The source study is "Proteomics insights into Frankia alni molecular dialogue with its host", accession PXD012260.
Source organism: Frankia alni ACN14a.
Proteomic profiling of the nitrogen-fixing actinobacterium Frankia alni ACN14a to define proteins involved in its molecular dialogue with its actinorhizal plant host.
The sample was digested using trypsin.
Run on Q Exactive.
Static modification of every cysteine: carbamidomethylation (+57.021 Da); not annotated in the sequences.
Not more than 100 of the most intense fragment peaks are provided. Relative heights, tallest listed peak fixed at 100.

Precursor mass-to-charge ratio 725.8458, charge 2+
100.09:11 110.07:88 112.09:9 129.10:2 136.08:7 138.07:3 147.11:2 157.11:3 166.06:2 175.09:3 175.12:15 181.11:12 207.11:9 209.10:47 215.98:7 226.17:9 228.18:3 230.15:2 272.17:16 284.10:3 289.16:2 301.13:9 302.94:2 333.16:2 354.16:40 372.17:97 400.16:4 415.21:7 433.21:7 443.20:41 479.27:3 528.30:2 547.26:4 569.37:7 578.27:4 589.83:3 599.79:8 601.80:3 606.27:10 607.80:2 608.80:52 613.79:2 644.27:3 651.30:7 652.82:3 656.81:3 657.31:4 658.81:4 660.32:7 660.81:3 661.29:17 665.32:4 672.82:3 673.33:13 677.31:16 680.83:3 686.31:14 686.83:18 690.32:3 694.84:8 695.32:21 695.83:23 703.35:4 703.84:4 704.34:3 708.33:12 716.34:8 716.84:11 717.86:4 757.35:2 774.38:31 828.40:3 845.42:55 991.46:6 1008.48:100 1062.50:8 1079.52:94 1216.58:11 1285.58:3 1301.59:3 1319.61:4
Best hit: AYHAYALNNGSNR, probability 99%
Mods: none; Precursor mass error: +1.5 ppm; Intensity explained: 74%; Protein: FAD-dependent dehydrogenase putative signal peptide (FRAAL4295, Q0RHT6); Protein positions: 408-420; Organism: Frankia alni; Precursor neutral mass: 1449.677 Da
Matched peaks:
- 175.12: y1 +R
- 289.16: y2 +N
- 433.21: y4 +GS
- 547.26: y5 +N
- 774.38: y7 +LN
- 845.42: y8 +A
- 1008.48: y9 +Y
- 1079.52: y10 +A
- 1216.58: y11 +H
- 608.80: y11²⁺
- 690.32: y12²⁺ +Y
- 372.17: b3 +AYH
- 443.20: b4 +A
- 606.27: b5 +Y
- 677.31: b6 +A
- 157.11: y1-H2O
- 415.21: y4-H2O
- 644.27: y6-NH3
- 757.35: y7-NH3
- 828.40: y8-NH3
- 991.46: y9-NH3
- 1062.50: y10-NH3
- 599.79: y11-H2O²⁺
- 354.16: b3-H2O
- 207.11: a2
- 578.27: a5
- 716.84: prec-H2O²⁺
- 181.11: internal HA-CO
- 209.10: internal HA
- 301.13: internal YH
- 110.07: imm H
- 112.09: imm R-NH3
- 136.08: imm Y